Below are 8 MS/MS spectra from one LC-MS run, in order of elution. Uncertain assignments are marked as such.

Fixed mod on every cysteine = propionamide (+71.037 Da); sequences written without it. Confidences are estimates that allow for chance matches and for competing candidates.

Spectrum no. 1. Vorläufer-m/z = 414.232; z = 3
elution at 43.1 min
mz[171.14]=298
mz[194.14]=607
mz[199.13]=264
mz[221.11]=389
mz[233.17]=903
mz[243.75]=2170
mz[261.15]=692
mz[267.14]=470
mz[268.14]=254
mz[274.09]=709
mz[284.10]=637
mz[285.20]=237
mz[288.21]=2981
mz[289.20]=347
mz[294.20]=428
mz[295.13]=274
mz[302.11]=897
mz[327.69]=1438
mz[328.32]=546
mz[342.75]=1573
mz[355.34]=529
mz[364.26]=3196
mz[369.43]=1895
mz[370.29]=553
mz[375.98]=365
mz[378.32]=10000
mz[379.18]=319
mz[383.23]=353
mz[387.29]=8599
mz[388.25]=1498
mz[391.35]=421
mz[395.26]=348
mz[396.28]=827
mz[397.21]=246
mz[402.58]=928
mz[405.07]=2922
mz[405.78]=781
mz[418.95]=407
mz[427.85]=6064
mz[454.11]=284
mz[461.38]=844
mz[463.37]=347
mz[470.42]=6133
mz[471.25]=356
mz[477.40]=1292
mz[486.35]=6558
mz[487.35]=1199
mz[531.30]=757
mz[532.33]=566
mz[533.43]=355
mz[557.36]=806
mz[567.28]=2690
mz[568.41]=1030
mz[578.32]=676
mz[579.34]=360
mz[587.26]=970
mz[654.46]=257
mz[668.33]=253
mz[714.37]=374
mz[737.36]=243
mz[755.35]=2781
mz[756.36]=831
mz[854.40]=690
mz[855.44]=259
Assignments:
y2 288.21
y3 387.29
y4 486.35
y4++ 243.75
y5 557.36
y6 654.46
y6++ 327.69
y8++ 470.42
b2 302.11
b4 587.26
b5++ 342.75
b6 755.35
b6++ 378.32
b7 854.40
b7++ 427.85
b8++ 477.40
y8-H2O++ 461.38
b2-H2O 284.10
b6-H2O 737.36
a2 274.09
y3 isotope 388.25
y4 isotope 487.35
b6 isotope 756.36
b7 isotope 855.44
Putative peptide: DWREPAVVLR
Reliability: very strong

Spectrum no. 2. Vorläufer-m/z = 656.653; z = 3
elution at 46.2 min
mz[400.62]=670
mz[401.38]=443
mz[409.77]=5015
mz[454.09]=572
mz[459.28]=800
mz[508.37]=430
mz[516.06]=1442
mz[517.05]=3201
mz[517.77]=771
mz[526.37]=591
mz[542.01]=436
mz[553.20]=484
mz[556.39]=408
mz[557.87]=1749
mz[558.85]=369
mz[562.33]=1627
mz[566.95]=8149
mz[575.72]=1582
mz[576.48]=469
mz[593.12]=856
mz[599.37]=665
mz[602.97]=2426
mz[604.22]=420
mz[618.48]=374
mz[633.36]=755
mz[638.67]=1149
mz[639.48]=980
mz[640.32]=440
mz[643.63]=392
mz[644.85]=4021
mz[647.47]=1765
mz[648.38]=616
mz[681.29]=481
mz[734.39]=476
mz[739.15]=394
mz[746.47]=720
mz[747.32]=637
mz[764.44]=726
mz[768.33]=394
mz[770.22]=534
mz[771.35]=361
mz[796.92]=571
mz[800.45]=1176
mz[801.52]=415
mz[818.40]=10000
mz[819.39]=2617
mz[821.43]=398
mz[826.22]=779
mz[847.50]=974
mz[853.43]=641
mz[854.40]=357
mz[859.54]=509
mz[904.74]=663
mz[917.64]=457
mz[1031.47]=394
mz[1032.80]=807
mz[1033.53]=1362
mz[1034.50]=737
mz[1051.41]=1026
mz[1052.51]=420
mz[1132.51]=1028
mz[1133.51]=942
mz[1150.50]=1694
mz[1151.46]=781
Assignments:
y5 593.12
y7 818.40
y7++ 409.77
y8++ 459.28
y10++ 602.97
b8 764.44
b10 1051.41
b11 1150.50
b11++ 575.72
y7-H2O 800.45
y15-H2O++ 847.50
b10-H2O++ 517.05
b11-H2O 1132.51
b11-H2O++ 566.95
y7-H2O isotope 801.52
y7 isotope 819.39
b10 isotope 1052.51
b11 isotope 1151.46
Putative peptide: AANTGSYVWTVPQTTTDR
Reliability: weak

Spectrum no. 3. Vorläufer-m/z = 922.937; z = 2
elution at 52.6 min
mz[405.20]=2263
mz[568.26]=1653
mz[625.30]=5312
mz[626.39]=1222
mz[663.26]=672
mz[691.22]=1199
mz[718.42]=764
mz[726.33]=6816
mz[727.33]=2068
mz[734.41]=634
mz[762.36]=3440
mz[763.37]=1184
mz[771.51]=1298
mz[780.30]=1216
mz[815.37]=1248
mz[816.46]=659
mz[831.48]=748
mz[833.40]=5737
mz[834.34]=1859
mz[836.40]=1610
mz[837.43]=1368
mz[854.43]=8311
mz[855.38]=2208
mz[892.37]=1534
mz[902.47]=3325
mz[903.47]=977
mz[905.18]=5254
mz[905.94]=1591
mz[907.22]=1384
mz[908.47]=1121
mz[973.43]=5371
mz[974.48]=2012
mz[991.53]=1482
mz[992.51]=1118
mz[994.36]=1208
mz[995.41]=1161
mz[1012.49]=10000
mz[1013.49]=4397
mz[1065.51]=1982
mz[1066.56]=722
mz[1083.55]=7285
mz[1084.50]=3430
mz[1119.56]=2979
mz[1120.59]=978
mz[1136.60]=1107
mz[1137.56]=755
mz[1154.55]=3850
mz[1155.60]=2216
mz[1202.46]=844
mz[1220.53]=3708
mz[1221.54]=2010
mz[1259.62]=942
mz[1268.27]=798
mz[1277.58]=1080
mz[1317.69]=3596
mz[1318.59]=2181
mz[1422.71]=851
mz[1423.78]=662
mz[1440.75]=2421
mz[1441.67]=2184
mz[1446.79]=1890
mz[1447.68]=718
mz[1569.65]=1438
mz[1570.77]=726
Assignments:
y3 405.20
y4 568.26
y5 625.30
y6 726.33
y7 854.43
y9 1012.49
y10 1083.55
y11 1154.55
y12 1317.69
y13 1446.79
y14++ 780.30
b6 691.22
b7 762.36
b8 833.40
b10 991.53
b11 1119.56
b12 1220.53
b13 1277.58
b14 1440.75
b15 1569.65
y7-H2O 836.40
y10-H2O 1065.51
y11-H2O 1136.60
y14-H2O++ 771.51
b8-H2O 815.37
b9-H2O 902.47
b10-H2O 973.43
b13-H2O 1259.62
b14-H2O 1422.71
a6 663.26
a7 734.41
y5 isotope 626.39
y6 isotope 727.33
b7 isotope 763.37
b8-H2O isotope 816.46
b8 isotope 834.34
y7 isotope 855.38
b9-H2O isotope 903.47
b10-H2O isotope 974.48
b10 isotope 992.51
y9 isotope 1013.49
y10 isotope 1084.50
b11 isotope 1120.59
y11 isotope 1155.60
b12 isotope 1221.54
y12 isotope 1318.59
b14 isotope 1441.67
y13 isotope 1447.68
b15 isotope 1570.77
Putative peptide: DGIIEYAASAQTGYETR
Reliability: very strong

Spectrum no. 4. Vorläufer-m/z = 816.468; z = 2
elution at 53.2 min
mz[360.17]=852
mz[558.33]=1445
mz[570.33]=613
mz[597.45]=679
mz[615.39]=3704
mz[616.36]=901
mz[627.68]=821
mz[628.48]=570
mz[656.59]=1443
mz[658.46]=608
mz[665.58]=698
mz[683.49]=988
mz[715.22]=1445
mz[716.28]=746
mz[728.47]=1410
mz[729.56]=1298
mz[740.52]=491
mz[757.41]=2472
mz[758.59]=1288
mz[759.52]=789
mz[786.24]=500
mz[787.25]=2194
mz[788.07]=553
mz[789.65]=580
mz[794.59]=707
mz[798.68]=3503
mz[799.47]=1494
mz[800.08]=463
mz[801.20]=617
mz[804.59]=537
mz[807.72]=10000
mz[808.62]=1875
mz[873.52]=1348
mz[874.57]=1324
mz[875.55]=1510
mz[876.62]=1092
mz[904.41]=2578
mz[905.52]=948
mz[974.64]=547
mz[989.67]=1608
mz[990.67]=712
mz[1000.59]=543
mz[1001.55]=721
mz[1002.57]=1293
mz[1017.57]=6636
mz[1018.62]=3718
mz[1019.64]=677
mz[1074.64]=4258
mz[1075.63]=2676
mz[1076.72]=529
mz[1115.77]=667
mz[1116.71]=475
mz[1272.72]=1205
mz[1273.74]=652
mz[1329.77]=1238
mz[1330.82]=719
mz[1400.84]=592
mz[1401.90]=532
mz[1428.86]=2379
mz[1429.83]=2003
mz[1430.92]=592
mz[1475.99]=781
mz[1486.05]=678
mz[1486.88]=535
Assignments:
y4 360.17
y6 558.33
y7 615.39
y8 728.47
y9 875.55
y10 974.64
y15 1475.99
b6 658.46
b7 757.41
b8 904.41
b9 1017.57
b10 1074.64
b12 1272.72
b13 1329.77
b14 1428.86
b14++ 715.22
y7-H2O 597.45
b7-NH3 740.52
b9-NH3 1000.59
a9 989.67
a14 1400.84
precursor-H2O++ 807.72
y7 isotope 616.36
b7 isotope 758.59
y9 isotope 876.62
b8 isotope 905.52
b9 isotope 1018.62
b10 isotope 1075.63
b12 isotope 1273.74
b13 isotope 1330.82
b14 isotope 1429.83
Putative peptide: RPIGSFVFLGPTGVGK
Reliability: very strong

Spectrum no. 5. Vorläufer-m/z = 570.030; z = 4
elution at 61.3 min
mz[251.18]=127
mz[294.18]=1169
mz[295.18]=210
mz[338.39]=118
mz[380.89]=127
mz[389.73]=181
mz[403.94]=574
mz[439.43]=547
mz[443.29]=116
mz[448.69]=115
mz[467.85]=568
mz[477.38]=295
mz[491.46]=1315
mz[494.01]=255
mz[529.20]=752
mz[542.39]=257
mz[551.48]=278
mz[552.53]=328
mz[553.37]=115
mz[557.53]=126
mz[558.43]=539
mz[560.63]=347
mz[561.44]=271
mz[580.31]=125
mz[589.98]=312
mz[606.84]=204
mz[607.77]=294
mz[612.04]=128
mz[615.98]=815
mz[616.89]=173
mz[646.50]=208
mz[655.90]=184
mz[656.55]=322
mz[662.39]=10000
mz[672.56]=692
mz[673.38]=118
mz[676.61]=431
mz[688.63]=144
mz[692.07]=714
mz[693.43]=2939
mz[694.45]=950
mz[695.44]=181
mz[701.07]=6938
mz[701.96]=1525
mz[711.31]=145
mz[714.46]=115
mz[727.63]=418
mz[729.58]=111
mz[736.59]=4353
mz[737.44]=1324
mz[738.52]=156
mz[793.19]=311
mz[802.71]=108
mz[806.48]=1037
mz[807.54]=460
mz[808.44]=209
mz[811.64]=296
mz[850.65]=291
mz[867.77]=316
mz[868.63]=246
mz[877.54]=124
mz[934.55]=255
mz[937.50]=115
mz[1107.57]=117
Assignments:
y2 294.18
y10++ 615.98
y11++ 672.56
y12++ 701.07
y13++ 736.59
y13+++ 491.46
y14++ 793.19
y15++ 850.65
b4 477.38
b6 693.43
b7 806.48
b7++ 403.94
b8++ 439.43
b9 934.55
b12++ 646.50
b18+++ 662.39
b6 isotope 694.45
b7 isotope 807.54
Putative peptide: HLLLTDIAGLEDHHGDMDFK
Reliability: very strong

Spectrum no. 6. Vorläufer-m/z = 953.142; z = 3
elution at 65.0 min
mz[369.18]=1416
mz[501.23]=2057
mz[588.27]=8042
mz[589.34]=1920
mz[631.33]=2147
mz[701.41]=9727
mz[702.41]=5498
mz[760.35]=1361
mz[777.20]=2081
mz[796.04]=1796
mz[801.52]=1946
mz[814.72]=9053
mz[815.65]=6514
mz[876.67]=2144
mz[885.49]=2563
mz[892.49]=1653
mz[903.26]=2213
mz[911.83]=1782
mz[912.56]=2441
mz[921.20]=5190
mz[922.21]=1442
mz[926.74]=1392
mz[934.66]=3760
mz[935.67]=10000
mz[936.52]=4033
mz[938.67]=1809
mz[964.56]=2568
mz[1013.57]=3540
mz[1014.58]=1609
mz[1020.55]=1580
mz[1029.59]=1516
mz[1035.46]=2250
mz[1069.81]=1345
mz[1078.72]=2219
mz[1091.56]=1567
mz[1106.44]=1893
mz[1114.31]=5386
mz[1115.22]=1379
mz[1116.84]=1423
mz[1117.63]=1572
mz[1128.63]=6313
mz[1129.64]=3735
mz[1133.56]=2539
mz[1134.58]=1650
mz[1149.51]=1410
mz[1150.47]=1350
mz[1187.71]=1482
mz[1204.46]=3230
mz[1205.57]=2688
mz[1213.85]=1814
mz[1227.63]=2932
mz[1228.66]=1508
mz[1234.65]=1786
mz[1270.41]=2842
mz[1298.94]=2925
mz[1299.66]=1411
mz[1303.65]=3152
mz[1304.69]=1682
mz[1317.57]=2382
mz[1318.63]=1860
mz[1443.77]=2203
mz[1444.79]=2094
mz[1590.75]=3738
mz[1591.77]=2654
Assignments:
y6 631.33
y8 801.52
y9 964.56
y10 1035.46
y11 1106.44
y13 1234.65
b17++ 876.67
b18++ 911.83
b21++ 1078.72
b22++ 1114.31
b23++ 1149.51
b24++ 1213.85
b25++ 1270.41
b26++ 1298.94
y26-H2O++ 1299.66
b19-H2O++ 938.67
Putative peptide: QLWVQPSSHDSGTSLGAAAYVAAQLGDK
Reliability: strong

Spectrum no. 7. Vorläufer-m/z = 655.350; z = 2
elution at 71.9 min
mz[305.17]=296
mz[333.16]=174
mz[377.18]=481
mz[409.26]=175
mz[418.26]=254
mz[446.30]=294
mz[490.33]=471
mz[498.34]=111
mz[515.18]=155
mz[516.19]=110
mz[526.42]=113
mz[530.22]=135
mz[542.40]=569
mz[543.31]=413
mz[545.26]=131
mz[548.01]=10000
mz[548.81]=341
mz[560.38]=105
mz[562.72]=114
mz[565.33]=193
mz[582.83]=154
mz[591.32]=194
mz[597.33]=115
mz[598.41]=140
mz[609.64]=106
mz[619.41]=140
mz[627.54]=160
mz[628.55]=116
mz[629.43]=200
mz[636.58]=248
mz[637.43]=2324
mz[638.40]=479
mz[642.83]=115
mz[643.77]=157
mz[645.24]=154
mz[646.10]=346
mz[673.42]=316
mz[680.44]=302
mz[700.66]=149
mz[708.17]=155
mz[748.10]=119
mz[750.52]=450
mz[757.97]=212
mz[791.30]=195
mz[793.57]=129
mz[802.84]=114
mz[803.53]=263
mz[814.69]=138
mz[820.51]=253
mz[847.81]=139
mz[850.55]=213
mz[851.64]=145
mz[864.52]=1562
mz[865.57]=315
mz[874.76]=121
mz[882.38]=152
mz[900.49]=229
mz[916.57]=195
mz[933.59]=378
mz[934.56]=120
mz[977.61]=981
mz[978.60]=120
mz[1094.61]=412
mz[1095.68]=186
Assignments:
y3 377.18
y4 490.33
y5 637.43
y6 750.52
y7 864.52
y8 977.61
b5 446.30
b7 673.42
b8 820.51
b9 933.59
b6-H2O 542.40
b8-NH3 803.53
a4 305.17
a5 418.26
y5 isotope 638.40
y7 isotope 865.57
b9 isotope 934.56
y8 isotope 978.60
Putative peptide: GAGFINIFLSDR
Reliability: very strong

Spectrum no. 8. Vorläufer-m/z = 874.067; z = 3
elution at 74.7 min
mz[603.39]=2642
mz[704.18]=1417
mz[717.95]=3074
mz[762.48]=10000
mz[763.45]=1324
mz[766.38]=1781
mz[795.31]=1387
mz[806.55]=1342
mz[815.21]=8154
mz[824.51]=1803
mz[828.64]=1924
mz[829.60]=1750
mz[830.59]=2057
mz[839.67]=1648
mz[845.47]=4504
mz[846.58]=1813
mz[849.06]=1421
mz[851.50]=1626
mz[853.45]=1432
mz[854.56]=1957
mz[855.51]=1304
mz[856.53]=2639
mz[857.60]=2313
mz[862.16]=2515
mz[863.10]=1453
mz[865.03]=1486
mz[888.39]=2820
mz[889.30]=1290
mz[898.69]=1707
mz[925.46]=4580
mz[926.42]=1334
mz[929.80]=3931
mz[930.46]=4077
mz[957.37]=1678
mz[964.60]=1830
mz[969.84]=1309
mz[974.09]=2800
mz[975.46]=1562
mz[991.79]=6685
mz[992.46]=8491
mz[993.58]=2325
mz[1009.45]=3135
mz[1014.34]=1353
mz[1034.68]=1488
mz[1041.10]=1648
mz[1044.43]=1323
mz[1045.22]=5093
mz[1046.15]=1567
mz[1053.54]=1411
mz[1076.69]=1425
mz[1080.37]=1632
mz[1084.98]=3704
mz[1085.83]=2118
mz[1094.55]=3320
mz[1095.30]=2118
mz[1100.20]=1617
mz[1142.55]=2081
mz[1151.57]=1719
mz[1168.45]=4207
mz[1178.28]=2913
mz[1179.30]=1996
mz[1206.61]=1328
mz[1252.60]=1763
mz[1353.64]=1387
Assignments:
y6 762.48
y7 925.46
y8 1053.54
y9 1168.45
y12++ 766.38
y13++ 815.21
y14++ 888.39
b7 845.47
b8 992.46
b10 1252.60
b11 1353.64
b15++ 929.80
y9-NH3 1151.57
b8-NH3 975.46
b12-H2O++ 717.95
y6 isotope 763.45
b7 isotope 846.58
y7 isotope 926.42
b8 isotope 993.58
Putative peptide: FGSNEYFFPYTVDQYPLEFEK
Reliability: strong

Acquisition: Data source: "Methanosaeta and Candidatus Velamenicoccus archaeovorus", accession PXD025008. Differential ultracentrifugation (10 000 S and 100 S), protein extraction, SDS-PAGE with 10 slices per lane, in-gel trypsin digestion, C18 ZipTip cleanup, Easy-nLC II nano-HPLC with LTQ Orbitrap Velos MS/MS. Recorded for this sample: run type: fraction series; organism: Methanosaeta and Candidatus Velamenicoccus archaeovorus (enrichment culture); material: cells; medium: methanogenic medium with limonene as carbon source; extract: 10 000 S pellet (10kS cells); fraction: gel slice 04. The digestion used trypsin. Peptides were fragmented with CID and the spectra were recorded on LTQ Orbitrap Velos. Fragment masses are of low resolution, good to about 0.5 m/z.